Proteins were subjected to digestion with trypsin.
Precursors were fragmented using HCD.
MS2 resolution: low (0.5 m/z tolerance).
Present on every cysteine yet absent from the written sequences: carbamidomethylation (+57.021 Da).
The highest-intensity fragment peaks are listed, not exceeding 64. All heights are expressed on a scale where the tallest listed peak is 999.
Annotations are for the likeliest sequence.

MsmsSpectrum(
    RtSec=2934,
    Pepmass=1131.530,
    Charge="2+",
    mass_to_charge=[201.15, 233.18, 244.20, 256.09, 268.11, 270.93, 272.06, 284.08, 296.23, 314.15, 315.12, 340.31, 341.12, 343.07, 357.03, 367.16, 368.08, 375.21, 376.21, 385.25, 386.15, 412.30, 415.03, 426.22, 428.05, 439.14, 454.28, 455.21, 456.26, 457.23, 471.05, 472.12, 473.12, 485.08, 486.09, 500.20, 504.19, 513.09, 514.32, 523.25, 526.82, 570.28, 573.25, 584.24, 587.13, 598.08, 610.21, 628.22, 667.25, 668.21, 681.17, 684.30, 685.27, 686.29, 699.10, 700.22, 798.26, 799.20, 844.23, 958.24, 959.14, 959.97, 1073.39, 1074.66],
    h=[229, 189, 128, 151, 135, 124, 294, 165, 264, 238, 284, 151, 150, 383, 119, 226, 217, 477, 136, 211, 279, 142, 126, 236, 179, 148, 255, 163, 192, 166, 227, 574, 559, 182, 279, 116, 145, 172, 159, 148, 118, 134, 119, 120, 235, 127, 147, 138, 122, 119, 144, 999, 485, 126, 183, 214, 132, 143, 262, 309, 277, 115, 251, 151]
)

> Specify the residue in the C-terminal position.
Arginine [R].

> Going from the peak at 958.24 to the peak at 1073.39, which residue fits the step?
It works out to 115.15, which fits aspartate (D) (residue mass 115.03).

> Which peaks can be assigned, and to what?
375.21: y3; 587.13: y5; 684.30: y6; 844.23: y7; 958.24: y8; 1073.39: y9; 201.15: b2; 314.15: b3; 385.25: b4; 456.26: b5; 513.09: b6; 584.24: b7; 699.10: b8; 798.26: b9; 256.09: y2-H2O; 472.12: y4-H2O; 296.23: b3-H2O; 367.16: b4-H2O; 681.17: b8-H2O; 667.25: y6-NH3 or y11-H2O^2; 376.21: y3 isotope; 685.27: y6 isotope

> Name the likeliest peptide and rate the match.
EAIAAGADVIMFDNCPPDTVR
How sure: 99%

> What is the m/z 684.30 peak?
m/z 684.30 represents y6, namely the last 6 residues (PPDTVR), charge 1+.

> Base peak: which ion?
You are looking at y6 at m/z 684.30, which corresponds to the last 6 residues (PPDTVR), charge 1+.